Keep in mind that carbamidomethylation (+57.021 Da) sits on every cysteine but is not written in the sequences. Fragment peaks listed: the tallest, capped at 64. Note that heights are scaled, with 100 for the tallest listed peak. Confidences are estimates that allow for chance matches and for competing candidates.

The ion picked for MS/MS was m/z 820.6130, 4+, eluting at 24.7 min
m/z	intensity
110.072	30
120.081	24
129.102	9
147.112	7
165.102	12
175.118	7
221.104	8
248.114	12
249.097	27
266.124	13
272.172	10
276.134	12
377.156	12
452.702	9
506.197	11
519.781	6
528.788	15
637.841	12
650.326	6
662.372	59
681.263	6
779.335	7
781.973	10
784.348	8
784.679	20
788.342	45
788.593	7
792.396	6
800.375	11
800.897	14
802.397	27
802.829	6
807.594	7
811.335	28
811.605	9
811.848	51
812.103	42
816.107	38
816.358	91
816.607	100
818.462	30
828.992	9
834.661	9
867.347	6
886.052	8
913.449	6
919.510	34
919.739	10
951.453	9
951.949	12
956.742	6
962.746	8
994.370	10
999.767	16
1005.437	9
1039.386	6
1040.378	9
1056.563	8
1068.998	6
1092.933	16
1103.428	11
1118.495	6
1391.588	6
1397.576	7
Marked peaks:
* 110.072 = immonium H
* 120.081 = immonium F
* 175.118 = y1+
* 248.114 = b2-H2O+
* 249.097 = b2-NH3+
* 266.124 = b2+
* 272.172 = y2+
* 377.156 = b3-NH3+
* 506.197 = b4-NH3+
* 519.781 = y10-H2O++
* 528.788 = y10++
* 637.841 = y12++
* 662.372 = y6+
* 681.263 = b12-NH3++
* 788.593 = y30++++
* 792.396 = y16-NH3++
* 800.897 = y16++
* 816.107 = prec-H2O++++
* 816.358 = prec-NH3++++
* 816.607 = prec-NH3++++ isotope
* 818.462 = y8+
* 886.052 = y26+++
* 919.510 = y9+
* 919.739 = y27+++
* 951.453 = y19++
* 951.949 = y19++ isotope
* 962.746 = y28+++
* 994.370 = b19-H2O++
* 1005.437 = y29+++
* 1039.386 = b9-H2O+
* 1040.378 = b9-NH3+
* 1056.563 = y10+
* 1103.428 = b21-H2O++
Candidate: QHQETSACDSPHGEDGPGDFAHTGVPGHVPR
Certainty: 90%
PTMs: only the fixed ones; Elemental formula: C136H199N45O49S; Matched intensity: 61%; Backbone bonds with an ion: 14 of 30; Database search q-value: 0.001; Observed mass: 3278.423 Da; Order not shown by the fragments: S6-H12, G13-D15, G16-D19, F20-A21, G24-V25, P26-V29

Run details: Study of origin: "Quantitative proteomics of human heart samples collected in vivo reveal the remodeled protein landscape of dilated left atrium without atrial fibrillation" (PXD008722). This one is from Homo sapiens. The protein sample was treated with trypsin for digestion. Peptides were fragmented with HCD and the spectra were recorded on Q Exactive.